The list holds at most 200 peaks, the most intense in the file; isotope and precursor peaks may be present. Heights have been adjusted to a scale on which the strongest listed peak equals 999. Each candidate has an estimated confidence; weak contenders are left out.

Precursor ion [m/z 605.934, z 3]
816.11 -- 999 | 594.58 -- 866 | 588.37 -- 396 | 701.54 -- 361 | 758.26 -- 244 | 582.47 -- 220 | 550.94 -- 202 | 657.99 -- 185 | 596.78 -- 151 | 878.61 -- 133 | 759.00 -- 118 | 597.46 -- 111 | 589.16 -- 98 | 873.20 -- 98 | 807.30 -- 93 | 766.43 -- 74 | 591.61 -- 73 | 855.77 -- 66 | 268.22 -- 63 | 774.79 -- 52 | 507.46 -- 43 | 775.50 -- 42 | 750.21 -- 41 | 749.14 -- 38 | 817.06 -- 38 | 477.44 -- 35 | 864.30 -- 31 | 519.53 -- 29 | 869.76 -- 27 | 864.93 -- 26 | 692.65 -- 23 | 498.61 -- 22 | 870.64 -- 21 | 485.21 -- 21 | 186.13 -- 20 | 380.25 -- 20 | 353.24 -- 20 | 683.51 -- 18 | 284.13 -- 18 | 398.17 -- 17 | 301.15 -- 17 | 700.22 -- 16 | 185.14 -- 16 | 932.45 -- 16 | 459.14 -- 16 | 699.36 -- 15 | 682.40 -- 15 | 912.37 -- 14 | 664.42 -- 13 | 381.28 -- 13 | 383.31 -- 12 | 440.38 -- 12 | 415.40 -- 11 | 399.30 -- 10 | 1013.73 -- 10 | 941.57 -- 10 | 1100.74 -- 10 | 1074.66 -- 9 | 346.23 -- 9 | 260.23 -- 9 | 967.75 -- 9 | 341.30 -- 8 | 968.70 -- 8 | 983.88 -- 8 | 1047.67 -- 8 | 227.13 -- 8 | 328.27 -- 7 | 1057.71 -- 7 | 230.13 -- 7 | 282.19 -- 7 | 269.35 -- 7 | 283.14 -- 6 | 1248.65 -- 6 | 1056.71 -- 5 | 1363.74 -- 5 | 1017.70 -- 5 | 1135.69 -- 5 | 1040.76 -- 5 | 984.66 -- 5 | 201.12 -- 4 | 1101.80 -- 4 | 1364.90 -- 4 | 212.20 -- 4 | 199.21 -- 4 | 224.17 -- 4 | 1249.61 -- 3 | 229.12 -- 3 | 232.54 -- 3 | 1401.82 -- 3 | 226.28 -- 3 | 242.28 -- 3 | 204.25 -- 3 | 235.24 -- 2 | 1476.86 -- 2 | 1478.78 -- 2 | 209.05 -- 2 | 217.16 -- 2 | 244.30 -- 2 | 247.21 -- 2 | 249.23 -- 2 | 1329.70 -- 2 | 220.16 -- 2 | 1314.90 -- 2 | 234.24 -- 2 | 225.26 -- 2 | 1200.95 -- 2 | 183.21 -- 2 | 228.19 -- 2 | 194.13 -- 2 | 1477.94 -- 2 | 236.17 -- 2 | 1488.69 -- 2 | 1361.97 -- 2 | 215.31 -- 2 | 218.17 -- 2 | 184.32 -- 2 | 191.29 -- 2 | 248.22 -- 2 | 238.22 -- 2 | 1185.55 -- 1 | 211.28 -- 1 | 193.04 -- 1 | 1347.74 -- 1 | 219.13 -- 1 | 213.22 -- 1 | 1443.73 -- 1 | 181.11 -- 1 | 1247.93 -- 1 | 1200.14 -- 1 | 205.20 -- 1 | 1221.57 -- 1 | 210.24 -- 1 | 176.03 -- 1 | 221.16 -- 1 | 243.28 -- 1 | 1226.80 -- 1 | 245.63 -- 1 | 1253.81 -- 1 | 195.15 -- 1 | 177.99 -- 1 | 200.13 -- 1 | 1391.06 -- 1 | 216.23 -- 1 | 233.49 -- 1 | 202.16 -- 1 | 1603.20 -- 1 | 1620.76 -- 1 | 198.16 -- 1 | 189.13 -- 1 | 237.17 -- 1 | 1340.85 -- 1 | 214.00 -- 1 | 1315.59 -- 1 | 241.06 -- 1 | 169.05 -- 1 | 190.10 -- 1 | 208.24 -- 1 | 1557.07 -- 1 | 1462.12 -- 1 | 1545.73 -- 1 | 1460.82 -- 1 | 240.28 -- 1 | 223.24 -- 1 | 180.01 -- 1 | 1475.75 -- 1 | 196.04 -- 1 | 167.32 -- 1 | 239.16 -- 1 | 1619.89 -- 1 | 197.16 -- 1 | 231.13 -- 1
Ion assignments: b2 at 186.13, y2 at 268.22, b5-NH3 at 485.21, y8(2+) at 507.46, y9(2+) at 550.94, y15(3+) at 582.47, y11(2+) at 657.99, y12(2+) at 701.54, y13(2+) at 758.26, b14(2+) at 774.79, y14-NH3(2+) or y14-H2O(2+) at 807.30, y14(2+) at 816.11, y15(2+) at 873.20
Suggested sequence: ANDNSDVSTNDYHDIK[Label:13C(6)15N(2)]
Posterior probability: 0.99
Close rivals: none
Mods: a heavy SILAC label on K16
Theoretical neutral mass: 1814.7798 Da
Matched intensity: 46%
Stretches of unproven order: D6-V7, T9-D14, I15-K16

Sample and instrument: Taxonomy: Staphylococcus aureus subsp. aureus str. Newman. Sample conditions: strain: Newman; material: cells; medium: chemically defined medium without methionine; treatment: methionine addition after methionine deprivation; dose: 10 mM methionine. The protease here was trypsin. Fragment m/z values are accurate only to about 0.5.